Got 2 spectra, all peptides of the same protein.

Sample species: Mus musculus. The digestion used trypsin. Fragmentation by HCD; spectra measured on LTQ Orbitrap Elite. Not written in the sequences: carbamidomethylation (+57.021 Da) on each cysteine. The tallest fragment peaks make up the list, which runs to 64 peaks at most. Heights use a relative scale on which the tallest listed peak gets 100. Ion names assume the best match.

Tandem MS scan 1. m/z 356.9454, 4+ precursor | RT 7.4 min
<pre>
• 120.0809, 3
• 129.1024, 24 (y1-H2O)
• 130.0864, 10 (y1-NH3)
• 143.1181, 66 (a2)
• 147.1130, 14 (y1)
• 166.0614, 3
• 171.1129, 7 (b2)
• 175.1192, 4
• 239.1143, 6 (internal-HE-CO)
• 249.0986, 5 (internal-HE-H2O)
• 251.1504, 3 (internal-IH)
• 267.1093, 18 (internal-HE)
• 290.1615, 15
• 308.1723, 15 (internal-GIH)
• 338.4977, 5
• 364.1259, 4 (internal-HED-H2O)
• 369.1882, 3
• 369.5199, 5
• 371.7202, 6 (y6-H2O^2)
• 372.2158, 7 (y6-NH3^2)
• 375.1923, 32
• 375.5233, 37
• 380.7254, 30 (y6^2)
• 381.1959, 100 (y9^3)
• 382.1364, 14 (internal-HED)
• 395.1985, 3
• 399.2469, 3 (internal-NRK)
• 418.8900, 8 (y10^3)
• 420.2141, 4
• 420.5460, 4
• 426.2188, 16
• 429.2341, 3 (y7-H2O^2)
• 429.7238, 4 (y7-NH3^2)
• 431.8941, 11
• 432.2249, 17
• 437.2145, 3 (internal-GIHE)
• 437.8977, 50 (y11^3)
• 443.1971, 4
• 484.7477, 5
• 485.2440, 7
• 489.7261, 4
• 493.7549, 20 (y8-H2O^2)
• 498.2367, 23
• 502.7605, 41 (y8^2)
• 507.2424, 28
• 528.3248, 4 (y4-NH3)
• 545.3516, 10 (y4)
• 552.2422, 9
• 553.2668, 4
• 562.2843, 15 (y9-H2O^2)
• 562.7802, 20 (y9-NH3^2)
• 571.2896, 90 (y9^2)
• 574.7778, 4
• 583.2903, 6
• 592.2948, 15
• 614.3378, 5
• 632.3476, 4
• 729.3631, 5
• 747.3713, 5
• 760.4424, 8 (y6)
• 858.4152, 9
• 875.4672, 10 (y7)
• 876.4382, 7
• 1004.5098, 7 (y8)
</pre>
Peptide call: LGIHEDSQNRKK
Assignment confidence: 99%

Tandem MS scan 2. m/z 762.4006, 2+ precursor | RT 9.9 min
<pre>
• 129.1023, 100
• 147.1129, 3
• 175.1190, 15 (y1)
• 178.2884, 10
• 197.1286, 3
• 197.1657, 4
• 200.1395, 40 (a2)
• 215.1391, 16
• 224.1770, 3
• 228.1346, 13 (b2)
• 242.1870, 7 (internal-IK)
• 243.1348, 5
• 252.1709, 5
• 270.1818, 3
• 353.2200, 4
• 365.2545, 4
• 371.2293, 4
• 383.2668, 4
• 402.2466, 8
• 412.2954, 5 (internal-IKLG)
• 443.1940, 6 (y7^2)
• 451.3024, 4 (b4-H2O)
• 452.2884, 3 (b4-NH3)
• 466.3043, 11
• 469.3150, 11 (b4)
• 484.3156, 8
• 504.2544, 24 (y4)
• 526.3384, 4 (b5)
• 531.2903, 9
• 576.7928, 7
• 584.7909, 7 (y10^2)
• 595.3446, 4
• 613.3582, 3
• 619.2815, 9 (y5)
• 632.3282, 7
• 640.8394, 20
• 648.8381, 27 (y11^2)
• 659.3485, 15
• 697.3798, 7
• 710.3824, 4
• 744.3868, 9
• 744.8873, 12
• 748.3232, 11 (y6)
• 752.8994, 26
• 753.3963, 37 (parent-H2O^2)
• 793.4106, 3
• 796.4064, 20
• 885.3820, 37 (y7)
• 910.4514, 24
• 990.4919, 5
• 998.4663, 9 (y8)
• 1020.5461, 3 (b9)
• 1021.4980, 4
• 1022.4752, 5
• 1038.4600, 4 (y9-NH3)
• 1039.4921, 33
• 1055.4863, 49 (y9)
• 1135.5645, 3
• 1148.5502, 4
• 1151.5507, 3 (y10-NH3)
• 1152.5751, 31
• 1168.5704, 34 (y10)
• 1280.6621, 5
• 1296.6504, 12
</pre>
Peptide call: NIKLGIHEDSQNR
Assignment confidence: 99%

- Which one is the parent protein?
  Heat shock protein HSP 90-alpha (Hsp90aa1, P07901).

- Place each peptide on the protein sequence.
  NIKLGIHEDSQNR (445-457), LGIHEDSQNRKK (448-459).

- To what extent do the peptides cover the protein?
  Residues covered: 15; residues in the protein: 733; coverage: 2%.